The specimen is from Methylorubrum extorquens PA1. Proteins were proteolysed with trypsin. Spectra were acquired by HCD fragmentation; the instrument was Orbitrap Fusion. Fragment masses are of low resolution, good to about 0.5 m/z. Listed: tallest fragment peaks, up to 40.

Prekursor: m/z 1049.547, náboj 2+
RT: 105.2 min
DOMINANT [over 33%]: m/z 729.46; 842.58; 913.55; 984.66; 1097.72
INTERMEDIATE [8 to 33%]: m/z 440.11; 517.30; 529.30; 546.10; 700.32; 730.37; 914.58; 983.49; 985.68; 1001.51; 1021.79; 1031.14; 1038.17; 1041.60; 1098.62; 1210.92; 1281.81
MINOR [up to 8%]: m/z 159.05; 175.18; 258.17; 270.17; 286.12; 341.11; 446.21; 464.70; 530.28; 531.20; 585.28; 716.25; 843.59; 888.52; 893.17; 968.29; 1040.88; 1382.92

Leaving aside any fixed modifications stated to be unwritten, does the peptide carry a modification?
No reportable modification.

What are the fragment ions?
imm W 159.05
y1 175.18
a2 258.17
b2 286.12
y4 446.21
y5 517.30
b4 530.28
b6 716.25
y7 729.46
y7 13C 730.37
y8 842.58
y8 13C 843.59
b8 888.52
y9 913.55
y9 13C 914.58
b9-H2O 983.49
y10 984.66
y10 13C 985.68
b9 1001.51
y11 1097.72
y11 13C 1098.62
y12 1210.92
y13 1281.81
y14 1382.92

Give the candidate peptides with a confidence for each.
VWDEDATALLAALPDASLAR (99%)

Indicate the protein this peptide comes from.
tRNA (guanine-N(7)-)-methyltransferase (trmB, A0A2N9ANV7), residues 121 to 140.

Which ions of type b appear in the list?
b2, b4, b6, b8 and b9.

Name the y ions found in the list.
y1, y4, y5, y7, y8, y9, y10, y11, y12, y13 and y14.